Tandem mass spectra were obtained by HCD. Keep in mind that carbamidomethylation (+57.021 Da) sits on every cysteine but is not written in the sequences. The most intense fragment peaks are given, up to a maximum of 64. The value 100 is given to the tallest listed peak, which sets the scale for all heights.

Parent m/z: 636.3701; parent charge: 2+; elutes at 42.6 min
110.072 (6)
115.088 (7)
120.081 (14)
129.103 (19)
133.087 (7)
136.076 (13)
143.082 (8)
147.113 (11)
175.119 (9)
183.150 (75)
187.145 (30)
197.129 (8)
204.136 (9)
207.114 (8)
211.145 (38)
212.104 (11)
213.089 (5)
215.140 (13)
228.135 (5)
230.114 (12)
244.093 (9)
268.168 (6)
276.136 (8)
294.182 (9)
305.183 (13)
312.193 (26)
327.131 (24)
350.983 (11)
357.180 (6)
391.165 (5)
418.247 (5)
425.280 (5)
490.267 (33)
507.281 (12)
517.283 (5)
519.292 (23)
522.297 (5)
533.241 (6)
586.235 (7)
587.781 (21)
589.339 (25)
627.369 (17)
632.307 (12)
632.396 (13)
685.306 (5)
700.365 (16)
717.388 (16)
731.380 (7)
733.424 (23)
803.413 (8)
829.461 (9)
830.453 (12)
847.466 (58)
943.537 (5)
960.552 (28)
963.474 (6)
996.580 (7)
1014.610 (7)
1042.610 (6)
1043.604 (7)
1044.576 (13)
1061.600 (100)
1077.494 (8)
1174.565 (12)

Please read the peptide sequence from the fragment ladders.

The uncharged mass of the precursor at m/z 636.3701 (2+) is 1270.726 Da.

y series, C-terminal end first, starting from the mass of water plus a proton (19.018):
y1 175.119: +156.101 = R
y(n) 418.247: +243.128 = possibly D + K, or R + S (order not shown)
y(n) 519.292: +101.045 = T
y(n) 733.424: +214.132 = possibly L/I + T (order not shown)
y(n) 847.466: +114.042 = N
y(n) 960.552: +113.086 = L/I
y(n) 1061.600: +101.048 = T
From the last y ion to the intact peptide (MH+): 210.13 = possibly L/I + P (order not shown)

b ladder, starting at 1.007 for a proton, read from the N-terminus:
b2 211.145: +210.138 = possibly L/I + P (order not shown)
b3 312.193: +101.048 = T
b4 425.280: +113.087 = L/I
b(n) 996.580: +571.300 = a gap that this step does not resolve
Subtracting water and the last b ion from MH+: 257.14 = possibly E + K, or R + T (order not shown)

Joining the ladders at b 996.580 and y 418.247: 142.09 = maybe A + A
Joining the ladders at b 996.580 and y 175.119: 101.04 = T

Partial sequence: [gap 210.138]TLN[gap 214.132]T[gap 142.09]TR. Leu and Ile weigh the same, so both are written L.

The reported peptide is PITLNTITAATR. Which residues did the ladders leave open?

- PI: calculated 210.137, observed 210.138
- TI: calculated 214.132, observed 214.132
- AA: calculated 142.074, observed 142.09
Whole peptide: calculated 1270.725 Da, measured 1270.726.

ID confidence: 99%
Peak assignments:
115.088,internal AA-CO
143.082,internal AA
175.119,y1
183.150,a2
187.145,internal IT-CO
197.129,internal IT-H2O
211.145,b2
215.140,internal IT
228.135,internal LN
294.182,b3-H2O
312.193,b3
418.247,y4
425.280,b4
519.292,y5
522.297,b5-NH3
627.369,prec-H2O^2
733.424,y7
829.461,y8-H2O
847.466,y8
960.552,y9
996.580,b10
1044.576,y10-NH3
1061.600,y10